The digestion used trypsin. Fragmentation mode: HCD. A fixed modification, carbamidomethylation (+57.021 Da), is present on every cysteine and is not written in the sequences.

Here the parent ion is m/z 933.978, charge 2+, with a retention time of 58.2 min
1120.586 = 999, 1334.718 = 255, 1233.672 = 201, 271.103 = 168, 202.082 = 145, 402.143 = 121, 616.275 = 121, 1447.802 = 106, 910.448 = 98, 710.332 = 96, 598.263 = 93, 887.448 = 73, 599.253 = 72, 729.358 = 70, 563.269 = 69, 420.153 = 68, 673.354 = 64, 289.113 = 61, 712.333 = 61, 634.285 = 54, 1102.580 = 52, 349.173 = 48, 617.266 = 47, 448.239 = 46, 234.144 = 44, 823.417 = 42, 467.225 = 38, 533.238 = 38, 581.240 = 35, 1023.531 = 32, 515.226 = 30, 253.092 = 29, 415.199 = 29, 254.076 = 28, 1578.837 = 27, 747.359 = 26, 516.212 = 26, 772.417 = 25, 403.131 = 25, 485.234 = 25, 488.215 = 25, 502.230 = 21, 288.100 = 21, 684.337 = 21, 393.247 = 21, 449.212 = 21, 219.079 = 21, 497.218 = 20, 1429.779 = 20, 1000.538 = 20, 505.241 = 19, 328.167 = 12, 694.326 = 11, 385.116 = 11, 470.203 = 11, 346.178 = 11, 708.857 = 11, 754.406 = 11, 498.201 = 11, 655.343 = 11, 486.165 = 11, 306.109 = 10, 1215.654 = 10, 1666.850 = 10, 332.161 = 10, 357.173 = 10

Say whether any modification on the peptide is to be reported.
None to report.

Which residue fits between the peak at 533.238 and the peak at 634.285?
The step is 101.047; threonine (T) has residue mass 101.048 and matches it.

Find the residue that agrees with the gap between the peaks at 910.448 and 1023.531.
A gap of 113.083 fits leucine or isoleucine (L/I), residue mass 113.084.

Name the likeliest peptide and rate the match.
#1 NSSMLTLPLSLFDVDSK 99%

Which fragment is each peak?
1120.586 y10, 1334.718 y12, 1233.672 y11, 271.103 b3-H2O, 202.082 b2, 402.143 b4-H2O, 616.275 b6-H2O, 1447.802 y13, 910.448 y8, 710.332 y6, 729.358 b7-H2O, 563.269 y5, 420.153 b4, 673.354 internal-PLSLFD, 289.113 b3, 634.285 b6, 1102.580 y10-H2O, 349.173 y3, 448.239 y4, 234.144 y2, 823.417 y7, 533.238 b5, 1023.531 y9, 515.226 b5-H2O, 1578.837 y14, 516.212 b5-NH3, 403.131 b4-NH3, 288.100 internal-SSM-H2O, 219.079 internal-SM, 1429.779 y13-H2O, 505.241 a5, 328.167 internal-MLT-H2O, 346.178 internal-MLT, 306.109 internal-SSM, 1215.654 y11-H2O, 332.161 internal-SML

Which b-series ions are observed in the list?
b2, b3, b4, b5 and b6.

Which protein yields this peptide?
Ubl carboxyl-terminal hydrolase 18 (USP18, Q9UMW8), residues 188 to 204.

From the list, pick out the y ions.
y2, y3, y4, y5, y6, y7, y8, y9, y10, y11, y12, y13 and y14.

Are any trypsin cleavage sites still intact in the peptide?
No site was missed.